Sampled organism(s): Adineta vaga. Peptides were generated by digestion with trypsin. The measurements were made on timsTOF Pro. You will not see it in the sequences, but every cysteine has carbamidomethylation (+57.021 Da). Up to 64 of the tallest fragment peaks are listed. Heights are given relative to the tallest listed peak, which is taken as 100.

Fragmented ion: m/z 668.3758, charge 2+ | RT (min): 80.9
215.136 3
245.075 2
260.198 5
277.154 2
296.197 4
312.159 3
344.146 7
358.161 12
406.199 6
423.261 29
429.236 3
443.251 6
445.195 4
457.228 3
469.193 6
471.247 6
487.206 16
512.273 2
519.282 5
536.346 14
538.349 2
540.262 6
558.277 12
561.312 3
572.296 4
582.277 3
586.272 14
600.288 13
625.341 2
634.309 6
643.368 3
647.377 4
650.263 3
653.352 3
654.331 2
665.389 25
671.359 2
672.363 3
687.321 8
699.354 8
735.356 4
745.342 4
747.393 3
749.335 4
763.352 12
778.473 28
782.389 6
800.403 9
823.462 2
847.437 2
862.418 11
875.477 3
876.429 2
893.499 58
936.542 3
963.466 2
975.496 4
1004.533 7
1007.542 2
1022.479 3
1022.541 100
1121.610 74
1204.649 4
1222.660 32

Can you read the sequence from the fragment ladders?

Precursor (2+) at m/z 668.3758: neutral mass 1334.737 Da.

Reading the y ions from the C-terminus, with water plus a proton (19.018) as the start:
y2 260.198: +241.180 = a gap that may be K + L/I (this step gives no order)
y3 423.261: +163.063 = Y
y4 536.346: +113.085 = L/I
y5 665.389: +129.043 = E
y6 778.473: +113.084 = L/I
y7 893.499: +115.026 = D
y8 1022.541: +129.042 = E
y9 1121.610: +99.069 = V
y10 1222.660: +101.050 = T
Going from the last y ion to the whole peptide (MH+): 113.08 = L/I

From the N-terminus, the b series, with one proton (1.007) as its origin:
b(n) 443.251: +442.244 = an unread stretch
b(n) 558.277: +115.026 = D
b(n) 671.359: +113.082 = L/I
b(n) 800.403: +129.044 = E

These steps get as far as LTVEDLELY<gap 241.180>, leaving the gaps open. Any L could be I.

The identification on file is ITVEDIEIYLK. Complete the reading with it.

241.180: LK, 241.179 by calculation
Peptide mass: 1334.733 Da (calculated).

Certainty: confident, 99%
Identified fragments: y8 at 1022.541 | y9 at 1121.610 | y7 at 893.499 | y10 at 1222.660 | y3 at 423.261 | y6 at 778.473 | y5 at 665.389 | internal EDIE at 487.206 | y4 at 536.346 | internal EDI at 358.161 | b5 at 558.277 | b7 at 800.403 | y8-H2O at 1004.533 | internal VED at 344.146 | b7-H2O at 782.389 | internal DIEI at 471.247 | b4 at 443.251 | internal EIY at 406.199 | b5-H2O at 540.262 | internal IEIY at 519.282 | y2 at 260.198 | b3-H2O at 296.197 | y5-H2O at 647.377 | internal TVED at 445.195 | y10-H2O at 1204.649 | y9²⁺ at 561.312 | internal VEDI at 457.228 | b6-H2O at 653.352 | a6 at 643.368 | internal ED at 245.075 | internal IY at 277.154 | b6 at 671.359